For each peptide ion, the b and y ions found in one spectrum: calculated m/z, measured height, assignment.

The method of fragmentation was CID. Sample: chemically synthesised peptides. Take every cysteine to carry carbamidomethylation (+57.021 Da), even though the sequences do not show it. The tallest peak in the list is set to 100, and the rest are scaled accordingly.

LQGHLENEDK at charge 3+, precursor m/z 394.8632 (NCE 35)
m=147.1128;h=6 "y1"
m=196.0948;h=1 "y3^2"
m=218.6188;h=1 "b4^2"
m=242.1499;h=17 "b2"
m=253.1163;h=1 "y4^2"
m=262.1397;h=22 "y2"
m=275.1608;h=1 "b5^2"
m=299.1714;h=1 "b3"
m=317.6376;h=2 "y5^2"
m=339.6821;h=3 "b6^2"
m=374.1796;h=11 "y6^2"
m=391.1823;h=1 "y3"
m=436.2303;h=8 "b4"
m=442.7090;h=5 "y7^2"
m=461.2249;h=16 "b8^2"
m=471.2198;h=100 "y8^2"
m=505.2253;h=10 "y4"
m=518.7383;h=15 "b9^2"
m=535.2491;h=84 "y9^2"
m=549.3143;h=5 "b5"
m=634.2679;h=7 "y5"
m=678.3569;h=2 "b6"
m=747.3519;h=4 "y6"
m=792.3999;h=2 "b7"
m=884.4108;h=1 "y7"
m=921.4424;h=1 "b8"

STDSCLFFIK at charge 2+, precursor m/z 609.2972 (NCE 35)
m=189.0870;h=12 "b2"
m=260.1969;h=22 "y2"
m=304.1139;h=8 "b3"
m=334.2125;h=1 "y5^2"
m=391.1460;h=28 "b4"
m=407.2653;h=57 "y3"
m=414.2278;h=2 "y6^2"
m=515.2573;h=33 "y8^2"
m=551.1766;h=20 "b5"
m=554.3337;h=55 "y4"
m=565.7812;h=24 "y9^2"
m=664.2607;h=16 "b6"
m=667.4178;h=45 "y5"
m=811.3291;h=20 "b7"
m=827.4484;h=53 "y6"
m=914.4804;h=39 "y7"
m=958.3975;h=23 "b8"
m=1029.5073;h=100 "y8"
m=1071.4816;h=44 "b9"
m=1130.5551;h=1 "y9"

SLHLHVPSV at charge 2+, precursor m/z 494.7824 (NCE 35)
m=201.1234;h=2 "b2"
m=205.1183;h=5 "y2"
m=226.1368;h=1 "b4^2"
m=294.6663;h=1 "b5^2"
m=302.1711;h=82 "y3"
m=338.1823;h=6 "b3"
m=344.2005;h=2 "b6^2"
m=392.7269;h=15 "b7^2"
m=394.7243;h=47 "y7^2"
m=401.2395;h=11 "y4"
m=436.2429;h=42 "b8^2"
m=451.2664;h=5 "b4"
m=538.2984;h=3 "y5"
m=588.3253;h=14 "b5"
m=651.3824;h=7 "y6"
m=687.3937;h=100 "b6"
m=784.4464;h=1 "b7"
m=788.4413;h=6 "y7"
m=871.4785;h=5 "b8"
m=901.5254;h=1 "y8"

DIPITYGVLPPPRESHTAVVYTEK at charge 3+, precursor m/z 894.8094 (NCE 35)
m=276.1554;h=1 "y2"
m=326.1711;h=1 "b3"
m=377.2031;h=1 "y3"
m=405.2238;h=1 "y7^2"
m=439.2551;h=1 "b4"
m=524.2771;h=1 "y9^2"
m=540.2664;h=2 "y4"
m=540.3028;h=2 "b5"
m=567.7931;h=1 "y10^2"
m=632.3144;h=2 "y11^2"
m=639.3348;h=2 "y5"
m=703.3661;h=1 "b6"
m=710.3650;h=1 "y12^2"
m=710.4034;h=1 "b13^2"
m=738.4033;h=1 "y6"
m=760.3876;h=2 "b7"
m=774.9247;h=1 "b14^2"
m=807.4177;h=6 "y14^2"
m=809.4404;h=2 "y7"
m=855.9441;h=100 "y15^2"
m=859.4560;h=10 "b8"
m=886.9702;h=2 "b16^2"
m=910.4880;h=1 "y8"
m=912.4861;h=24 "y16^2"
m=937.4940;h=1 "b17^2"
m=962.0204;h=8 "y17^2"
m=972.5400;h=13 "b9"
m=990.5311;h=28 "y18^2"
m=1022.5468;h=2 "b19^2"
m=1047.5470;h=2 "y9"
m=1069.5928;h=2 "b10"
m=1072.0627;h=19 "y19^2"
m=1072.0809;h=19 "b20^2"
m=1122.5865;h=19 "y20^2"
m=1134.5790;h=1 "y10"
m=1153.6127;h=2 "b21^2"
m=1166.6456;h=1 "b11"
m=1179.1287;h=2 "y21^2"
m=1227.6550;h=19 "y22^2"
m=1263.6216;h=1 "y11"
m=1263.6984;h=1 "b12"
m=1268.6577;h=2 "b23^2"
m=1419.7227;h=1 "y12"
m=1419.7994;h=1 "b13"
m=1516.7754;h=1 "y13"
m=1548.8420;h=1 "b14"
m=1710.8810;h=1 "y15"

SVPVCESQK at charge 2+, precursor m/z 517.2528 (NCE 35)
m=147.1128;h=1 "y1"
m=187.1077;h=3 "b2"
m=246.1266;h=1 "y4^2"
m=275.1714;h=1 "y2"
m=284.1605;h=1 "b3"
m=326.1420;h=1 "y5^2"
m=362.2034;h=1 "y3"
m=383.2289;h=1 "b4"
m=424.2025;h=100 "y7^2"
m=491.2460;h=1 "y4"
m=543.2595;h=1 "b5"
m=651.2767;h=2 "y5"
m=672.3021;h=1 "b6"
m=750.3451;h=1 "y6"
m=759.3342;h=1 "b7"
m=847.3978;h=18 "y7"
m=887.3928;h=1 "b8"

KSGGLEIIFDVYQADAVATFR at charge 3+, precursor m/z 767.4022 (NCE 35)
m=273.1557;h=1 "b3"
m=297.1739;h=1 "y5^2"
m=322.1874;h=15 "y2"
m=330.1772;h=1 "b4"
m=343.1976;h=1 "b7^2"
m=399.7396;h=2 "b8^2"
m=423.2350;h=51 "y3"
m=443.2613;h=5 "b5"
m=473.2738;h=2 "b9^2"
m=489.7538;h=5 "y9^2"
m=494.2722;h=100 "y4"
m=530.7873;h=5 "b10^2"
m=571.2855;h=20 "y10^2"
m=572.3038;h=10 "b6"
m=580.3215;h=11 "b11^2"
m=593.3406;h=42 "y5"
m=661.8531;h=13 "b12^2"
m=664.3777;h=26 "y6"
m=678.3331;h=34 "y12^2"
m=685.3879;h=19 "b7"
m=725.8824;h=52 "b13^2"
m=751.8674;h=10 "y13^2"
m=761.4010;h=4 "b14^2"
m=779.4046;h=61 "y7"
m=798.4720;h=21 "b8"
m=808.4094;h=11 "y14^2"
m=818.9145;h=40 "b15^2"
m=850.4418;h=67 "y8"
m=854.4330;h=57 "b16^2"
m=864.9514;h=1 "y15^2"
m=903.9673;h=92 "b17^2"
m=929.4727;h=3 "y16^2"
m=939.4858;h=56 "b18^2"
m=945.5404;h=10 "b9"
m=978.5003;h=34 "y9"
m=990.0096;h=31 "b19^2"
m=1014.5255;h=2 "y18^2"
m=1060.5674;h=9 "b10"
m=1063.5438;h=8 "b20^2"
m=1086.5522;h=2 "y20^2"
m=1141.5636;h=18 "y10"
m=1159.6357;h=23 "b11"
m=1240.6321;h=1 "y11"
m=1322.6991;h=13 "b12"
m=1355.6591;h=1 "y12"
m=1450.7577;h=1 "b13"
m=1502.7274;h=1 "y13"
m=1521.7948;h=1 "b14"
m=1636.8217;h=1 "b15"
m=1707.8589;h=1 "b16"
m=1728.8955;h=1 "y15"

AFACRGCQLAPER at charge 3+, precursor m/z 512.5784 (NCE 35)
m=175.1190;h=1 "y1"
m=201.1108;h=1 "y3^2"
m=219.1128;h=8 "b2"
m=290.1499;h=1 "b3"
m=293.1714;h=1 "y5^2"
m=303.6445;h=1 "b5^2"
m=332.1552;h=1 "b6^2"
m=357.2007;h=1 "y6^2"
m=401.2143;h=22 "y3"
m=412.1705;h=3 "b7^2"
m=437.2160;h=5 "y7^2"
m=450.1806;h=2 "b4"
m=472.2514;h=17 "y4"
m=476.1998;h=12 "b8^2"
m=532.7419;h=14 "b9^2"
m=568.2604;h=23 "b10^2"
m=585.3355;h=9 "y5"
m=606.2817;h=1 "b5"
m=616.7868;h=1 "b11^2"
m=623.7926;h=15 "y10^2"
m=659.3112;h=100 "y11^2"
m=663.3032;h=3 "b6"
m=681.3081;h=1 "b12^2"
m=713.3940;h=3 "y6"
m=732.8454;h=2 "y12^2"
m=823.3338;h=2 "b7"
m=930.4462;h=1 "y8"
m=951.3924;h=1 "b8"
m=1064.4764;h=1 "b9"
m=1135.5135;h=1 "b10"

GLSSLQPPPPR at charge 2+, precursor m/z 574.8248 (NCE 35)
m=171.1128;h=1 "b2"
m=175.1190;h=1 "y1"
m=258.1448;h=1 "b3"
m=272.1717;h=1 "y2"
m=282.1686;h=1 "y5^2"
m=345.1768;h=2 "b4"
m=346.1979;h=1 "y6^2"
m=369.2245;h=7 "y3"
m=446.2560;h=1 "y8^2"
m=458.2609;h=8 "b5"
m=466.2773;h=6 "y4"
m=489.7720;h=4 "y9^2"
m=546.3140;h=6 "y10^2"
m=563.3300;h=100 "y5"
m=586.3195;h=18 "b6"
m=683.3723;h=3 "b7"
m=691.3886;h=17 "y6"
m=780.4250;h=2 "b8"
m=804.4727;h=4 "y7"
m=877.4778;h=1 "b9"
m=891.5047;h=1 "y8"
m=974.5306;h=1 "b10"
m=978.5367;h=1 "y9"

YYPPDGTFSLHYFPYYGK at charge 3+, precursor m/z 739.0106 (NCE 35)
m=314.1605;h=1 "y5^2"
m=327.1339;h=100 "b2"
m=367.1976;h=1 "y3"
m=424.1867;h=6 "b3"
m=469.2263;h=1 "y7^2"
m=521.2394;h=2 "b4"
m=530.2609;h=1 "y4"
m=537.7558;h=7 "y8^2"
m=594.2979;h=1 "y9^2"
m=627.3137;h=8 "y5"
m=636.2664;h=2 "b5"
m=637.8138;h=4 "y10^2"
m=639.7931;h=1 "b11^2"
m=711.3481;h=4 "y11^2"
m=721.3248;h=19 "b12^2"
m=761.8719;h=3 "y12^2"
m=774.3821;h=10 "y6"
m=794.3356;h=2 "b7"
m=847.8961;h=6 "y14^2"
m=924.9171;h=1 "b15^2"
m=937.4454;h=8 "y7"
m=1026.4806;h=7 "y17^2"
m=1034.9595;h=1 "b17^2"
m=1074.5044;h=2 "y8"
m=1141.5200;h=1 "b10"
m=1187.5884;h=1 "y9"
m=1274.6205;h=1 "y10"
m=1278.5790;h=1 "b11"
m=1441.6423;h=1 "b12"
m=1522.7366;h=1 "y12"
m=1579.7579;h=1 "y13"
m=1685.7634;h=1 "b14"